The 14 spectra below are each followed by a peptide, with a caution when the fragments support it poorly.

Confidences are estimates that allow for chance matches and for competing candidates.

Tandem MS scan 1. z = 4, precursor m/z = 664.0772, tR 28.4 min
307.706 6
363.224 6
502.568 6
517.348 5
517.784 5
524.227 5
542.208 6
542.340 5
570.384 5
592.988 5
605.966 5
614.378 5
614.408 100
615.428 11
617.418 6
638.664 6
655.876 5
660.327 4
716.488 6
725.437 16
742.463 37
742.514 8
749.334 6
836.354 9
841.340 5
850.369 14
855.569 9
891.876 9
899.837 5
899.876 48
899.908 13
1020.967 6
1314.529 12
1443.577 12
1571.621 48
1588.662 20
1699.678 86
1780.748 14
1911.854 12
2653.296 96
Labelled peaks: y5+ (614.408), parent+ (2653.296), b15+ (1699.678), b14+ (1571.621), b16++ (899.876), y6+ (742.463), y6-NH3+ (725.437), b16-H2O+ (1780.748), b17+ (1911.854), y6-NH3++ (363.224), y5++ (307.706), y4+ (517.348), b15-H2O++ (841.340), internal HDRD (524.227)
Best candidate: SGSWAHDRDEGDEEQVLQPTIKR
Certainty: strong, 90%
Alternative assignments: nothing close
Share of listed intensity explained: 71%
Bond coverage: 6 of 22
Measured neutral mass: 2652.280 Da

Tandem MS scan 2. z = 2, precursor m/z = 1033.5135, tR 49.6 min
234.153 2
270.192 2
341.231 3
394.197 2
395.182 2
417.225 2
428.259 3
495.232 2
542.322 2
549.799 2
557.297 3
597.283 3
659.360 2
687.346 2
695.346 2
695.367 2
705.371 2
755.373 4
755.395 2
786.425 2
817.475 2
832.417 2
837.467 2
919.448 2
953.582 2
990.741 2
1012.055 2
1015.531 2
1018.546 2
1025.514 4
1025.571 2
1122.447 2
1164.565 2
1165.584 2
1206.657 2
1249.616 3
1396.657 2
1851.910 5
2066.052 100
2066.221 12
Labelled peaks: parent+ (2066.052), y17+ (1851.910), y14++ (755.373), b5+ (557.297), y12+ (1249.616), y8+ (919.448), y13+ (1396.657), b15++ (786.425), y7+ (832.417), y4+ (495.232), y6+ (695.346)
Best candidate: TIVQDLFSGSVSHVTTC(+57.02)SK
Certainty: strong, 90%
Alternative assignments: nothing close
Share of listed intensity explained: 64%
Bond coverage: 8 of 18
Measured neutral mass: 2065.012 Da

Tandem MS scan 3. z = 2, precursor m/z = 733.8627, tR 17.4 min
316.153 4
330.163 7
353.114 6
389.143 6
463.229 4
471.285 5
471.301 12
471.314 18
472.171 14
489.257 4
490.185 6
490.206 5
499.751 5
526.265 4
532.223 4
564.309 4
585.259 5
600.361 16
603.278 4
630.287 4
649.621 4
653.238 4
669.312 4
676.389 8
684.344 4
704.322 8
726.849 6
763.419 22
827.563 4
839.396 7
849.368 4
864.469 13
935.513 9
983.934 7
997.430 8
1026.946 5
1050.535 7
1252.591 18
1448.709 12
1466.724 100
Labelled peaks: parent+ (1466.724), y6+ (763.419), y11+ (1252.591), y5+ (600.361), y7+ (864.469), y4+ (471.301), y8+ (935.513), b7+ (704.322), y9+ (1050.535), b3+ (330.163), b6-H2O+ (585.259), internal LDS (316.153), b8-H2O+ (849.368), b5+ (532.223), b6+ (603.278)
Best candidate: TLDSDATYEPAKR
Certainty: very strong, 99%
Alternative assignments: nothing close
Share of listed intensity explained: 59%
Bond coverage: 8 of 12
Measured neutral mass: 1465.711 Da

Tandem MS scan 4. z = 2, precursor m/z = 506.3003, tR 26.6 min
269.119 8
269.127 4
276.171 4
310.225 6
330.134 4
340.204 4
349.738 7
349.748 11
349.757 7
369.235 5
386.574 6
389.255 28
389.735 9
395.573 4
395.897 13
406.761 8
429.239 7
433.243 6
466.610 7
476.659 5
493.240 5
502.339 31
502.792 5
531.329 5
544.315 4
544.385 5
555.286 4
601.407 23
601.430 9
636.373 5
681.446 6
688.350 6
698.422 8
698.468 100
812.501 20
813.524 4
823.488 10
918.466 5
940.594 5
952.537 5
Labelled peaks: y6+ (698.468), y4+ (502.339), y3+ (389.255), y5+ (601.407), y6++ (349.738), y6-NH3+ (681.446), b5-NH3+ (493.240), y2+ (276.171)
Best candidate: QGQPVLITR
Certainty: very strong, 99%
Alternative assignments: nothing close
Share of listed intensity explained: 49%
Bond coverage: 5 of 8
Measured neutral mass: 1010.586 Da

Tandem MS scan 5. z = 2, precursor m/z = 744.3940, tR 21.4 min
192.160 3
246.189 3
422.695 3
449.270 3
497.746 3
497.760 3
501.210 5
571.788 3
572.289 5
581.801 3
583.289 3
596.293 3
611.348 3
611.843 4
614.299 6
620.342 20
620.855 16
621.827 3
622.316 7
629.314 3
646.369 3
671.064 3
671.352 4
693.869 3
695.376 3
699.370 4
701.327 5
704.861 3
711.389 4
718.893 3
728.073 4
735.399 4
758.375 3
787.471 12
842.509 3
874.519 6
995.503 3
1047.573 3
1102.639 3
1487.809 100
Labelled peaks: y11++ (620.342), y7+ (787.471), b5+ (614.299), b6+ (701.327), b4+ (501.210), parent-H2O++ (735.399), b12++ (671.352), b5-H2O+ (596.293), y12++ (693.869)
Best candidate: TFHDLSGKQVEVK
Certainty: very strong, 99%
Alternative assignments: nothing close
Share of listed intensity explained: 22%
Bond coverage: 6 of 12
Measured neutral mass: 1486.773 Da

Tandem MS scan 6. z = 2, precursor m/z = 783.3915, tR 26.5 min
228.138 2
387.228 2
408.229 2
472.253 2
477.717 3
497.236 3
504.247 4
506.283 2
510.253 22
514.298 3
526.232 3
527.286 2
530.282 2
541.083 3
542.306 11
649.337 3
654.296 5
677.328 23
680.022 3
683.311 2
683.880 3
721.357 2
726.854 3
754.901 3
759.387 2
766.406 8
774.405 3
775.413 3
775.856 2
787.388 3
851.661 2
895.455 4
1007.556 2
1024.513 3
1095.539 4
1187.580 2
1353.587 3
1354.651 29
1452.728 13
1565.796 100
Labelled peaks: y4+ (510.253), y6+ (766.406), y9+ (1095.539), y7+ (895.455), y13++ (726.854), b11+ (1187.580)
Best candidate: IVGSNAEEQKMFGR
Certainty: strong, 90%
Alternative assignments: nothing close
Share of listed intensity explained: 15%
Bond coverage: 6 of 13
Measured neutral mass: 1564.768 Da

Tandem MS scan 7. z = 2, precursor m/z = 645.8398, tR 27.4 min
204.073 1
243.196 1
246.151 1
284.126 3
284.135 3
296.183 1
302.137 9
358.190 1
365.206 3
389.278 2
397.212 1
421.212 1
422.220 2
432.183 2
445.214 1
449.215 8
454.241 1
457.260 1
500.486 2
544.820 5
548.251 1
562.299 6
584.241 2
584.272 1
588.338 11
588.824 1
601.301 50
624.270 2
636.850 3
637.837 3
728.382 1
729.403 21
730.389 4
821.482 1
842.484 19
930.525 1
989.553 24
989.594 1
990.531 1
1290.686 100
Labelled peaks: parent+ (1290.686), y5+ (601.301), y8+ (989.553), y6+ (729.403), y7+ (842.484), b3+ (302.137), b5+ (562.299), y9++ (544.820), b3-H2O+ (284.126), y6++ (365.206), y5-NH3+ (584.272)
Best candidate: DSVFLKPEEAR
Certainty: strong, 90%
Alternative assignments: nothing close
Share of listed intensity explained: 79%
Bond coverage: 5 of 10
Measured neutral mass: 1289.665 Da

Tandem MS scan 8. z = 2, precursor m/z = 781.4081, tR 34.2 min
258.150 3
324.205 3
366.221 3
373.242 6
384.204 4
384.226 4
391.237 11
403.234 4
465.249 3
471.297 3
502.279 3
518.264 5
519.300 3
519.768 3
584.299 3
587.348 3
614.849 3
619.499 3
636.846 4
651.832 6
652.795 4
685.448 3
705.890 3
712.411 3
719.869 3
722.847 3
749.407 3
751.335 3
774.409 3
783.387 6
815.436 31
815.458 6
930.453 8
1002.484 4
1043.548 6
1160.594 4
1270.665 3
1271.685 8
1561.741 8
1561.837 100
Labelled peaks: parent+ (1561.837), y7+ (815.436), b3+ (391.237), y8+ (930.453), y9+ (1043.548), y4+ (518.264), y3+ (403.234), b4+ (519.300), b4-NH3+ (502.279), y11+ (1270.665)
Best candidate: YKVQLDPTVDEVR
Certainty: strong, 90%
Alternative assignments: nothing close
Share of listed intensity explained: 60%
Bond coverage: 7 of 12
Measured neutral mass: 1560.802 Da

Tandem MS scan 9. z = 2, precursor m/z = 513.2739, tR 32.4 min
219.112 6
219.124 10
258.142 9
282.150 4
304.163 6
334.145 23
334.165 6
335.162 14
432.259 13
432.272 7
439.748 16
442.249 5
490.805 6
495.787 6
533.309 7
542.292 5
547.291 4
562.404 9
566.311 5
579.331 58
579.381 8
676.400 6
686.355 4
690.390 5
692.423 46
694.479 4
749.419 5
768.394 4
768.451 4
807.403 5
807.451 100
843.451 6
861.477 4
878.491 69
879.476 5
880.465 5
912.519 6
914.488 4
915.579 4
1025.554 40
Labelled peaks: y6+ (807.451), y7+ (878.491), y4+ (579.331), y5+ (692.423), parent+ (1025.554), b3+ (334.145), y7++ (439.748), y3+ (432.259), b2+ (219.112), y2+ (304.163)
Best candidate: FADLFKER
Certainty: very strong, 99%
Alternative assignments: nothing close
Share of listed intensity explained: 68%
Bond coverage: 6 of 7
Measured neutral mass: 1024.533 Da

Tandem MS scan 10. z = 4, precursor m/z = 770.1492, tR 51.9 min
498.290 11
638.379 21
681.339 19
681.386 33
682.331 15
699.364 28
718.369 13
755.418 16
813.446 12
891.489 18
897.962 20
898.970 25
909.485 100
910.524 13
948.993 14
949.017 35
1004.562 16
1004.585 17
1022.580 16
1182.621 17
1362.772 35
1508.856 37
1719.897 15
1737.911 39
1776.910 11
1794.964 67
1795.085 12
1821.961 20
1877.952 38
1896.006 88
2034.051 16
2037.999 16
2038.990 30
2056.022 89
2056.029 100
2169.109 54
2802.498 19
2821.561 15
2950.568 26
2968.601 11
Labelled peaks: b8+ (909.485), y18+ (2056.022), y17+ (1896.006), y16+ (1794.964), y19+ (2169.109), y15+ (1737.911), y17-H2O+ (1877.952), y13+ (1508.856), y12++ (681.386), y18-NH3+ (2038.990), b6+ (699.364), y16++ (897.962), b6-H2O+ (681.339), y25-NH3+ (2802.498), b8-H2O+ (891.489), b10+ (1182.621), y18-H2O+ (2037.999), b9+ (1022.580), b9-H2O+ (1004.562), y15-H2O+ (1719.897), b6-NH3+ (682.331), y16-H2O+ (1776.910)
Best candidate: EENARVPIIC(+57.02)TGNDFSTLYAPLIRDGR
Certainty: weak, 60%
Alternative assignments: something else - weak, 40%
Measured neutral mass: 3076.568 Da

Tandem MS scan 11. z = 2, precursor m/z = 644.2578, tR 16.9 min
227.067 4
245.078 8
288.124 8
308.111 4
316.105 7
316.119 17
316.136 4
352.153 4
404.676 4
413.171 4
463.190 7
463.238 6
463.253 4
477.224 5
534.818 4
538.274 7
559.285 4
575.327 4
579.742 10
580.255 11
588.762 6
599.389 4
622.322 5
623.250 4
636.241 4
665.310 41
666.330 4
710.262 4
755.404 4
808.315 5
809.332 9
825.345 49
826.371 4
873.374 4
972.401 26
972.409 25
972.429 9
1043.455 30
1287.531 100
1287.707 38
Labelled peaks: y6+ (825.345), y5+ (665.310), y8+ (1043.455), y7+ (972.401), b3+ (316.119), y9++ (579.742), a3+ (288.124), b2+ (245.078), b4+ (463.190), y3+ (463.238), y6-NH3+ (808.315), y6++ (413.171), internal FC(+57.02) (308.111), b2-H2O+ (227.067), b6+ (710.262)
Best candidate: (+42.01)-SDAFC(+57.02)SDC(+57.02)KR
Certainty: very strong, 99%
Alternative assignments: nothing close
Share of listed intensity explained: 45%
Bond coverage: 7 of 9
Organism: Arabidopsis thaliana
Measured neutral mass: 1286.501 Da

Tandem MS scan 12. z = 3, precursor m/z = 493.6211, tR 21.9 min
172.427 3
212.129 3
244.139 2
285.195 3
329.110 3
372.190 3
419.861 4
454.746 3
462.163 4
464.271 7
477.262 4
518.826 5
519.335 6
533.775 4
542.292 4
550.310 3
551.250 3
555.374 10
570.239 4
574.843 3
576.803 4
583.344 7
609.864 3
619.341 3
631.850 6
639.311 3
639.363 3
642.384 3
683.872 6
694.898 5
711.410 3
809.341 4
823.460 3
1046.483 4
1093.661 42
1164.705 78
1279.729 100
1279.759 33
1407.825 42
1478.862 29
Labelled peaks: y12+ (1279.729), y11+ (1164.705), y13+ (1407.825), y10+ (1093.661), parent+ (1478.862), y5+ (555.374), y12-NH3++ (631.850), y9++ (518.826), internal KDAG (372.190)
Best candidate: AKDAGPVERPILGR
Certainty: strong, 90%
Alternative assignments: nothing close
Share of listed intensity explained: 68%
Bond coverage: 6 of 13
Organism: Arabidopsis thaliana
Measured neutral mass: 1477.841 Da

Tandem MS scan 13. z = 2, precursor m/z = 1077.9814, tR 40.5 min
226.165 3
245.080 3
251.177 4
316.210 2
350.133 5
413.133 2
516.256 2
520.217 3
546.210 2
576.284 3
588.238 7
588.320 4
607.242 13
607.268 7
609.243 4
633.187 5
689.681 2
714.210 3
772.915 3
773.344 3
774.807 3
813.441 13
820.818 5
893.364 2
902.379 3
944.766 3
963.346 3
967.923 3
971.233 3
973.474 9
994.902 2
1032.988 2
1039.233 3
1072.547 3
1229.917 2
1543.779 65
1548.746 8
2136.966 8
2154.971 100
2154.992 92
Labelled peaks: parent+ (2154.971), y7+ (813.441), b5+ (607.242), y8+ (973.474), y13+ (1548.746), y5+ (588.320), b8-H2O+ (902.379), y9+ (1072.547)
Best candidate: SFDEQPDTYVC(+57.02)PQC(+57.02)IAPK
Certainty: strong, 90%
Alternative assignments: nothing close
Share of listed intensity explained: 37%
Bond coverage: 5 of 17
Measured neutral mass: 2153.948 Da

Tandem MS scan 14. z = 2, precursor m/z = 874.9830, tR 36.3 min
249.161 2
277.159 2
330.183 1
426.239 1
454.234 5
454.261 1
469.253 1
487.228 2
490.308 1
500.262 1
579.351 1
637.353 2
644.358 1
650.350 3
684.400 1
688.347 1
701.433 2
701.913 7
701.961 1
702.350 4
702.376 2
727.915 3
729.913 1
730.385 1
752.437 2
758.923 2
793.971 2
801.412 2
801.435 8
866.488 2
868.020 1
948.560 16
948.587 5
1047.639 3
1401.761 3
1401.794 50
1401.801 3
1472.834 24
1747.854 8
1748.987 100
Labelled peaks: y14+ (1472.834), y9+ (948.560), internal PEQV (454.234), b6+ (702.350), y10+ (1047.639), y13+ (1401.761), y14-H2O++ (727.915), b7+ (801.412), parent-NH3++ (866.488), y7+ (752.437), a2+ (249.161), b2+ (277.159), y11-H2O++ (579.351), b3-H2O+ (330.183), y12-NH3++ (644.358)
Best candidate: YIAPEQVPVKYGGLSK
Certainty: strong, 90%
Alternative assignments: nothing close
Share of listed intensity explained: 25%
Bond coverage: 5 of 15
Measured neutral mass: 1747.951 Da

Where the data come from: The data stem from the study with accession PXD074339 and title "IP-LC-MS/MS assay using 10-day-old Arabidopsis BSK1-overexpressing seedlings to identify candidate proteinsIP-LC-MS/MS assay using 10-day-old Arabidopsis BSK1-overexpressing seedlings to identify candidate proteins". Source species: Arabidopsis thaliana. The sample: material: seedlings; time: 10 days; extract: anti-GFP immunoprecipitation. Peptides were produced with trypsin as the protease. Which instrument and fragmentation? timsTOF Pro and CID.